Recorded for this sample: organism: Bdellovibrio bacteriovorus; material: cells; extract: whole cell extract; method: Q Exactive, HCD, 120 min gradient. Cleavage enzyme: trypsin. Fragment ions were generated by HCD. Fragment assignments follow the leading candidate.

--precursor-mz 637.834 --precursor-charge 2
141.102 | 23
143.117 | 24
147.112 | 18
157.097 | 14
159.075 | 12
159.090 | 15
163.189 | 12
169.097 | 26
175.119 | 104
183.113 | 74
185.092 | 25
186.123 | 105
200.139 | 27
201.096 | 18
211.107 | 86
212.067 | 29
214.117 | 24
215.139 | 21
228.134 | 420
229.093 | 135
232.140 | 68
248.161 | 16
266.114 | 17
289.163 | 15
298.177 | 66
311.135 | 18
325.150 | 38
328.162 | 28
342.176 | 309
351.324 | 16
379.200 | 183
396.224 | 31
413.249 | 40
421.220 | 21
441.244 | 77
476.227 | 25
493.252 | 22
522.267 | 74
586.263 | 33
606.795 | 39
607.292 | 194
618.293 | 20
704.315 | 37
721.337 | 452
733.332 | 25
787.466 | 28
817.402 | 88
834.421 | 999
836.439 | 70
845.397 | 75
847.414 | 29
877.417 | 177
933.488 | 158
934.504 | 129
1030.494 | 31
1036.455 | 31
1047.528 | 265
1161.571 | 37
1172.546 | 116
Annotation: {"175.119": "y1", "186.123": "int NV-CO", "200.139": "a2", "201.096": "int NN-CO", "211.107": "b2-NH3", "214.117": "int NV", "228.134": "b2", "229.093": "int NN", "232.140": "y2", "325.150": "b3-NH3", "328.162": "int NNV", "342.176": "b3", "413.249": "a4", "441.244": "b4", "476.227": "y4-NH3", "493.252": "y4", "607.292": "y5", "704.315": "y6-NH3", "721.337": "y6", "834.421": "y7", "933.488": "y8", "1030.494": "y9-NH3", "1047.528": "y9", "1161.571": "y10"}
Shortlist:
1) LNNVLNNNFGR [99%]
Molecular formula: C54H87N19O17
Theoretical neutral mass: 1273.6527 Da
Intensity explained: 70%
Bonds covered: 9 of 10
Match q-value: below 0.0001
Organism: Bdellovibrio bacteriovorus